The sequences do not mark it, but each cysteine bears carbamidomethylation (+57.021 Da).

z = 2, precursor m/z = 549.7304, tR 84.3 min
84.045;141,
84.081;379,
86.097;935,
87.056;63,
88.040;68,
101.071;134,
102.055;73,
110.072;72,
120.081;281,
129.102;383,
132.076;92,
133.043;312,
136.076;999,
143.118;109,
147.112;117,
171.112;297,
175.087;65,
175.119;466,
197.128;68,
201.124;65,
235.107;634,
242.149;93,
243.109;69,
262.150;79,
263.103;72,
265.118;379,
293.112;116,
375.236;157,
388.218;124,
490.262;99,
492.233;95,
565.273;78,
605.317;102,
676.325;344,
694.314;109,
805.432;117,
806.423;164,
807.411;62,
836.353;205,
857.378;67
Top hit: DFCGEDLSR
How sure: 0.99
Chemical formula: C44H67N13O18S; Calculated mass: 1097.4448 Da; Precursor mass error: +1.3 ppm; Explained intensity: 47%
Peaks accounted for: immonium E-H2O at 84.05, immonium L/I at 86.10, a1 at 88.04, immonium E at 102.06, immonium F at 120.08, immonium C(cam) at 133.04, y1 at 175.12, internal-LS at 201.12, a2 at 235.11, y2 at 262.15, b2 at 263.10, y3 at 375.24, y4 at 490.26, y6 at 676.33, y7 at 836.35

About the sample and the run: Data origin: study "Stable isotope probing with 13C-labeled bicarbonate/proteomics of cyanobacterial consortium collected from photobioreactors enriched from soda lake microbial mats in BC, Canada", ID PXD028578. Conditions of this sample: organism: cyanobacterial consortium (Candidatus Phormidium alkaliphilum with heterotrophic bacteria); material: cell pellet; treatment: 13C-bicarbonate (2% 13C); setting: stirred photobioreactor, 16:8 h light:dark. Protein cleavage by trypsin. Which instrument and fragmentation? Q Exactive and HCD.